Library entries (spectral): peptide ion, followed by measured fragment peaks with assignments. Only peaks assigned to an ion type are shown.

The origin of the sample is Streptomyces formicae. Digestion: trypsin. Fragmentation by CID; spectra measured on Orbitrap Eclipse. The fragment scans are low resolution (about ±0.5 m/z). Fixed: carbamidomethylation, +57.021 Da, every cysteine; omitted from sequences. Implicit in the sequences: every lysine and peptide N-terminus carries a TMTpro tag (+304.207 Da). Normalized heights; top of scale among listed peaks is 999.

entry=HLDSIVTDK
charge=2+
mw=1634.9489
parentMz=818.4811
MZ	Height	annotation
414.4	87	a1
442.2	259	b1
451.3	649	y1
555.3	194	b2
566.3	237	y2
667.4	429	y3
668.6	32	y3 isotope
670.4	758	b3
739.3	75	b4-H2O
757.4	143	b4
766.5	426	y4
809.4	352	precursor-H2O++
842.4	74	a5
852.4	124	b5-H2O
870.4	293	b5
871.5	39	b5 isotope
879.5	98	y5
966.5	914	y6
967.5	92	y6 isotope
969.6	415	b6
970.6	59	b6 isotope
1052.5	67	b7-H2O
1070.6	146	b7
1081.6	305	y7
1185.7	999	b8
1186.6	140	b8 isotope
1194.6	546	y8
1195.6	62	y8 isotope
$$$$
P(correct): 99%